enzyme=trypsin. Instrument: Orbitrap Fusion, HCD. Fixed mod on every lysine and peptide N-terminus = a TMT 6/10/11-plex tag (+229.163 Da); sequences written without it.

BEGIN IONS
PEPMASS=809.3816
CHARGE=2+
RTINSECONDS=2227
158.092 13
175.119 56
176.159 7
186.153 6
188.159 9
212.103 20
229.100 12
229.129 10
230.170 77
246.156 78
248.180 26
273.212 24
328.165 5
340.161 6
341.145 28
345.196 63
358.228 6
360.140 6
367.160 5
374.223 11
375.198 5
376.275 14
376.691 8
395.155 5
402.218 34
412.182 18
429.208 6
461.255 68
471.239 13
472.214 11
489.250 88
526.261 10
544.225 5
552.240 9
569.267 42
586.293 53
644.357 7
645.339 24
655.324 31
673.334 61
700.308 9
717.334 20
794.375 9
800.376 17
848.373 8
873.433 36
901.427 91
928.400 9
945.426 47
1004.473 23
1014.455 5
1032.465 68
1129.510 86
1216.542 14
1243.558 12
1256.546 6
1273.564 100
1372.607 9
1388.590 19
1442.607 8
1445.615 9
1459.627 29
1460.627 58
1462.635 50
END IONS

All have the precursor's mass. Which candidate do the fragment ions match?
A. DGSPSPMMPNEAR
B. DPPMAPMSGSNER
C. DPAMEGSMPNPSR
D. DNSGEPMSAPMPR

Option A, DGSPSPMMPNEAR.

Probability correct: 0.99
Marked peaks: 158.092 y1-NH3, 175.119 y1, 212.103 internal PN, 229.100 internal PM, 229.129 y2-NH3, 230.170 tag ion, 246.156 y2, 341.145 internal PNE, 345.196 b1, 360.140 internal PMM, 374.223 a2, 375.198 y3, 402.218 b2, 412.182 internal PNEA, 461.255 a3, 471.239 b3-H2O, 472.214 y4-NH3, 489.250 b3, 544.225 internal PSPMM, 569.267 y5-NH3, 645.339 a5, 655.324 b5-H2O, 673.334 b5, 700.308 y6-NH3, 717.334 y6, 800.376 prec-H2O^2+, 848.373 y7, 873.433 a7, 901.427 b7, 928.400 y8-NH3, 945.426 y8, 1004.473 a8, 1014.455 b8-H2O, 1032.465 b8, 1129.510 b9, 1216.542 y11, 1243.558 b10, 1256.546 y12-NH3, 1273.564 y12, 1372.607 b11